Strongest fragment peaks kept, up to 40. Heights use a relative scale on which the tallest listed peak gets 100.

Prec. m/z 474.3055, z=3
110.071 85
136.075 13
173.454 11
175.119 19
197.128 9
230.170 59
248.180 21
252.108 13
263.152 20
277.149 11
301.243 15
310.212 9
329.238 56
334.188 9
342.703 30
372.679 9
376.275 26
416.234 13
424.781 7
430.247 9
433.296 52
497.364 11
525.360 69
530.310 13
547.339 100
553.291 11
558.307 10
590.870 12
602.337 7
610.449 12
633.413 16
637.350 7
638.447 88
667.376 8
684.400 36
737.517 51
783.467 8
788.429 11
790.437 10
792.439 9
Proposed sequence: (tmt)-VPVLVHNGK(tmt) - very strong
Modifications: a TMT 6/10/11-plex tag on the N-terminus and a TMT 6/10/11-plex tag on K9
Formula: C60[13C]8H115N15[15N]2O15
Calculated mass: 1419.8968 Da
Mass error: -1.5 ppm
Bond coverage: 7 of 8
Observed mass: 1419.895 Da
Residues whose order the peaks leave open: P2-V3
Peaks accounted for:
110.071: H immonium
197.128: internal PV
230.170: intact tag
252.108: internal HN
301.243: a1
310.212: internal PVL
329.238: b1
334.188: y4-NH3++
342.703: y4++
376.275: y1
433.296: y2
497.364: a3
525.360: b3
530.310: y3-NH3
547.339: y3
610.449: a4
638.447: b4
667.376: y4-NH3
684.400: y4
737.517: b5
783.467: y5

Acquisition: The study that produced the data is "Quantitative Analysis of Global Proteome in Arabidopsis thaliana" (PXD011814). The sample was taken from Arabidopsis thaliana. Recorded for this sample: material: seedling. Proteins were subjected to digestion with trypsin. Mass spectrometer Q Exactive, fragmentation HCD.